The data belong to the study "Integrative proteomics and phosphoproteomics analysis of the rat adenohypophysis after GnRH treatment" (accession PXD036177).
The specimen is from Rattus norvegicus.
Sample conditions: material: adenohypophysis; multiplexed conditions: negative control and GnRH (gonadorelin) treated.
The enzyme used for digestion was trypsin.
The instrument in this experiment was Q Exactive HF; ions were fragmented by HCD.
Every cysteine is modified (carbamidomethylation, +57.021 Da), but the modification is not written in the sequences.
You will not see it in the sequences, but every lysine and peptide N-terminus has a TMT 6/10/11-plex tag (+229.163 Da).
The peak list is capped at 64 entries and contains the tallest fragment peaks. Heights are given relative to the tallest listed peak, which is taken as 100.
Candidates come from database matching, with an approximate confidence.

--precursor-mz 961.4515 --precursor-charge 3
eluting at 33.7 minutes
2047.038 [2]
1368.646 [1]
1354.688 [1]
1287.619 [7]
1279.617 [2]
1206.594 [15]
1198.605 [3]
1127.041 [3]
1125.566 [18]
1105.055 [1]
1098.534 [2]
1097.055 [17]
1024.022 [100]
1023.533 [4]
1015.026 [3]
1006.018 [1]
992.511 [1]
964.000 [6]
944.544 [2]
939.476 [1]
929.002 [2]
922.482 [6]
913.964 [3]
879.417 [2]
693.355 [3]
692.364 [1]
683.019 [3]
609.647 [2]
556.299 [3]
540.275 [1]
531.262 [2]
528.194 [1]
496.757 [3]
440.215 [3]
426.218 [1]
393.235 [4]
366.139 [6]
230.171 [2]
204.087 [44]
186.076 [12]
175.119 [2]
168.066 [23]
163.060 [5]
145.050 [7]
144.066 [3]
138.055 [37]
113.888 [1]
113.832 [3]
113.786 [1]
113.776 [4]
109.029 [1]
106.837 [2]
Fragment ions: {"175.12": "y1 +R", "393.24": "b1 +Y", "556.30": "b2 +Y", "693.36": "b3 +H", "879.42": "b5 +GE", "440.22": "b5²⁺", "992.51": "b6 +L", "496.76": "b6²⁺", "540.28": "b7²⁺ +S", "531.26": "b7-H2O²⁺", "138.06": "HexNAc fragment", "144.07": "HexNAc fragment", "168.07": "HexNAc-2H2O", "186.08": "HexNAc-H2O", "204.09": "HexNAc", "366.14": "HexHexNAc", "528.19": "Hex2HexNAc", "683.02": "Y1³⁺", "922.48": "Y0²⁺", "1024.02": "Y1²⁺", "1097.06": "Y1+Fuc²⁺", "1125.57": "Y2²⁺", "1198.61": "Y2+Fuc²⁺", "1206.59": "Y3²⁺", "1287.62": "Y4²⁺", "1368.65": "Y5²⁺", "2047.04": "Y1", "230.17": "cleaved tag"}
ID: YYHGELSYLN(HexNAc2Hex3Fuc1)VTR [highly likely]
Mods: an N-glycan of composition HexNAc2Hex3Fuc1 on N10
Calculated mass: 2881.3219 Da
Mass error: +3.7 ppm
Bonds covered: 7 of 12
Observed mass: 2881.333 Da
Order not shown by the fragments: G4-E5, Y8-T12